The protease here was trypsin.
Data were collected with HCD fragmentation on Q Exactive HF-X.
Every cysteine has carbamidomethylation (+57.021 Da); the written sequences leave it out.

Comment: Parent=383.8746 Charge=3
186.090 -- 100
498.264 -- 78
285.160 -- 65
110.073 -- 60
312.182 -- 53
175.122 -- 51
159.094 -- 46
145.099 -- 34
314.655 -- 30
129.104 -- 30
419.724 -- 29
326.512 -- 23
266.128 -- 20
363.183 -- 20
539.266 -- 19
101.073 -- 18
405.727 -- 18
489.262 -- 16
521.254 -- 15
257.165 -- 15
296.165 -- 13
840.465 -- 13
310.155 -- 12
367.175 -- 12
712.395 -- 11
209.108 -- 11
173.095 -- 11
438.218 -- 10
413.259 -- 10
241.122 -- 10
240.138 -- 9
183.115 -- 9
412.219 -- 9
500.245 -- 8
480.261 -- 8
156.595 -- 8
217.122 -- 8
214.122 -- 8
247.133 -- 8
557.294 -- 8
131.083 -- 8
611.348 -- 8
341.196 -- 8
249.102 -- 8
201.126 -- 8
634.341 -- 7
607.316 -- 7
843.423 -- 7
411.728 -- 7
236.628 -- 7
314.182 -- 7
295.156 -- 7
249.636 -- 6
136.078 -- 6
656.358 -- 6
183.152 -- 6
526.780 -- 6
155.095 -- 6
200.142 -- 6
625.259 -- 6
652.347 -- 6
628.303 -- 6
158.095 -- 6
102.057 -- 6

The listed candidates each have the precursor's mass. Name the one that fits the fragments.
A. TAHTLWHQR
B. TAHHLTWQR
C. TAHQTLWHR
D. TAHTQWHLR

TAHQTLWHR, option C.

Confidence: confident, 99%
Matched peaks: imm. Q = 101.07; imm. H = 110.07; a2 = 145.10; y2^2+ = 156.60; y1-17 = 158.10; imm. W = 159.09; b2 = 173.10; y1 = 175.12; internal-AH = 209.11; y3-17^2+ = 241.12; y3^2+ = 249.64; internal-HQ = 266.13; y2-17 = 295.16; b3 = 310.16; y2 = 312.18; y7^3+ = 326.51; internal-HQT = 367.18; y6-18^2+ = 411.73; y6-17^2+ = 412.22; b7^2+ = 419.72; b4 = 438.22; y7-18^2+ = 480.26; y7^2+ = 489.26; y3 = 498.26; b5-18 = 521.25; b5 = 539.27; y4 = 611.35; b6-18 = 634.34; b6 = 652.35; y5 = 712.40; y6 = 840.47